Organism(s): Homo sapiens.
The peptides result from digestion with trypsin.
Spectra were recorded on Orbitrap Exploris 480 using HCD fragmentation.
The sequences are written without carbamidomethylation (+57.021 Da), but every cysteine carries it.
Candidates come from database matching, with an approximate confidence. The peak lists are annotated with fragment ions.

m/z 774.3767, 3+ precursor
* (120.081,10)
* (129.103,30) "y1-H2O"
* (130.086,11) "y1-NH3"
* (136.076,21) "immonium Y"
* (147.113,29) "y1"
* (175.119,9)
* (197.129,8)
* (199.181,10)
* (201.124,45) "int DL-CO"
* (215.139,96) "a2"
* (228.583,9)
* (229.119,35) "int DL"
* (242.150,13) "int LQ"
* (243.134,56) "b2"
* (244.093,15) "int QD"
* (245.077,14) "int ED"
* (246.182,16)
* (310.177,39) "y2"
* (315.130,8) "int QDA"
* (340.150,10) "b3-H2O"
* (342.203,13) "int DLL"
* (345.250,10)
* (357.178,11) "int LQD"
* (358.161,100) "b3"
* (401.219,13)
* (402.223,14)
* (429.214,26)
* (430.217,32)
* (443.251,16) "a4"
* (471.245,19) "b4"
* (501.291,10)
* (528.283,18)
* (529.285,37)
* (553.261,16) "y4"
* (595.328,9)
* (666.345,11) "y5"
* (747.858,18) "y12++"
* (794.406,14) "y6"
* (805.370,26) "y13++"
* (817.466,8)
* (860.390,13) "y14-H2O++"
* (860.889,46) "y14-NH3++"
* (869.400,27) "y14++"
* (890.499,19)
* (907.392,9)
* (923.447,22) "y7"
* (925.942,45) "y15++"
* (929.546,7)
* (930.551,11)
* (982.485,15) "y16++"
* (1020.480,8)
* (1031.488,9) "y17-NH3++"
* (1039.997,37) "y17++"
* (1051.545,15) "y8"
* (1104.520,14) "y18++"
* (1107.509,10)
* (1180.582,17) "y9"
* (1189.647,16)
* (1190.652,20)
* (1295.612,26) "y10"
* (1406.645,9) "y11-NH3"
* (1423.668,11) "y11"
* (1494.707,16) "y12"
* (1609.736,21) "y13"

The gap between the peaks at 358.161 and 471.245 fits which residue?
The two peaks differ by 113.084; this matches leucine or isoleucine (L/I), residue mass 113.084.

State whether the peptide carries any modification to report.
None.

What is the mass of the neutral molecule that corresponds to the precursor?
The expression (m/z − 1.00728) × 3 evaluates to 2320.108 Da.

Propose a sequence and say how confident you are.
1. LEDLLQDAQDEKEQLNEYK	99%

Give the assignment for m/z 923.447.
That peak, m/z 923.447, is y7: the last 7 residues (EQLNEYK), charge 1+.